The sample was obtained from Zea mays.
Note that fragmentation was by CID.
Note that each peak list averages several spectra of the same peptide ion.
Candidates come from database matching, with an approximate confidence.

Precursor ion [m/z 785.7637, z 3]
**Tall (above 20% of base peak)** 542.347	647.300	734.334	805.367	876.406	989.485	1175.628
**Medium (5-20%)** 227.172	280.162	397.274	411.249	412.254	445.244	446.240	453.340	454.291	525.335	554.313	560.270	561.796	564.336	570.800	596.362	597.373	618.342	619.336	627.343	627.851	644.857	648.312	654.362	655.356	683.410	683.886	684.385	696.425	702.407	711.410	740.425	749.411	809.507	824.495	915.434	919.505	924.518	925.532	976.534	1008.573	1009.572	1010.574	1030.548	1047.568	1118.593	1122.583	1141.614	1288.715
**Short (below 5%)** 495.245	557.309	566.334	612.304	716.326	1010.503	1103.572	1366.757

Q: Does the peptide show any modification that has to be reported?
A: No, none.

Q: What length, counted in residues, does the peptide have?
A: Number of residues: 22.

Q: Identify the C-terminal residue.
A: It is arginine (R).

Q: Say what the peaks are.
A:
ion	m/z
y4	445.244
y5 +D	560.270
y6 +S	647.300
y7 +S	734.334
y8 +A	805.367
y9 +A	876.406
y10 +L	989.485
y10++	495.245
b2 +LL	227.172
b4 +LI	453.340
b6 +NE	696.425
b7 +L	809.507
b8 +D	924.518
b12	1366.757
y7-H2O	716.326
b10-H2O	1122.583
internal LLIN	454.291
y6 isotope	648.312
b8 isotope	925.532

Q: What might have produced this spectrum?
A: LLLINELDESLLLAASSDGNVR
P(correct): 99%

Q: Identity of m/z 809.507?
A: The peak at m/z 809.507 comes from b7, that is, the first 7 residues (LLLINEL), charge 1+.

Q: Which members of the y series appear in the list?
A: y4, y5, y6, y7, y8, y9 and y10.

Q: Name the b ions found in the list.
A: b2, b4, b6, b7, b8 and b12.